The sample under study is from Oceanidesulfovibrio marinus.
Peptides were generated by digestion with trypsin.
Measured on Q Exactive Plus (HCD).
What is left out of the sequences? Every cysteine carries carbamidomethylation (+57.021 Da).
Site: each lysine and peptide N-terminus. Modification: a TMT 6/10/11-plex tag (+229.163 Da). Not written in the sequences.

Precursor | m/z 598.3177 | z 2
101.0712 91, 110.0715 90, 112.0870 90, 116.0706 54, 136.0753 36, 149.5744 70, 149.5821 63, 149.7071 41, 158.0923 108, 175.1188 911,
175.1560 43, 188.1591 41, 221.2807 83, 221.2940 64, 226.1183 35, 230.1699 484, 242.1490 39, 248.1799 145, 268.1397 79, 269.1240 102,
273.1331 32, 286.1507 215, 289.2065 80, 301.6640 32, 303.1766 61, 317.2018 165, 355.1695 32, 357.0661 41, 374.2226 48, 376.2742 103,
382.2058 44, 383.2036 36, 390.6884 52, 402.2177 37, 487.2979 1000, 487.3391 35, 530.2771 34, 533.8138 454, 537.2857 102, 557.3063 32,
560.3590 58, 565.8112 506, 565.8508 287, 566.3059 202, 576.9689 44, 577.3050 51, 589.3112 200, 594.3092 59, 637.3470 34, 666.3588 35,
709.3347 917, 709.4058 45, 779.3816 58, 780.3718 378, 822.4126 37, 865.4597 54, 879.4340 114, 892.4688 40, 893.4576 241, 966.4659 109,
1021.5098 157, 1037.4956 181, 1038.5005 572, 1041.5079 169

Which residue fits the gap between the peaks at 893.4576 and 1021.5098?
Between the peaks lies a gap of 128.0522, matching glutamine (Q), for which the residue mass is 128.0586.

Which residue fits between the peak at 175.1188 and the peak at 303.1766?
That is a gap of 128.0578, so it matches glutamine (Q) (residue mass 128.0586).

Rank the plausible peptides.
SGYGN(+0.98)ALQR (firm)

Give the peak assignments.
101.0712 -> imm(Q) | 112.0870 -> imm(R-NH3) | 136.0753 -> imm(Y) | 158.0923 -> y1-NH3 | 175.1188 -> y1 | 230.1699 -> whole tag | 242.1490 -> internal LQ | 286.1507 -> y2-NH3 | 289.2065 -> a1 | 301.6640 -> y5 2+ | 303.1766 -> y2 | 317.2018 -> b1 | 374.2226 -> b2 | 487.2979 -> y4 | 537.2857 -> b3 | 589.3112 -> parent-H2O 2+ | 594.3092 -> b4 | 709.3347 -> b5 | 780.3718 -> b6 | 822.4126 -> y7 | 865.4597 -> a7 | 879.4340 -> y8 | 893.4576 -> b7 | 1021.5098 -> b8

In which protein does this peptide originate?
Transketolase (E8L03_20690, A0ABX6NNI3), residues 319 to 327 (not unique: other genes encoding it, 1).

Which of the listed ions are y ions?
y1, y2, y4, y5, y7 and y8.

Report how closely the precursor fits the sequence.
Referenced to the computed m/z of 598.3171, the error is +1.0 ppm.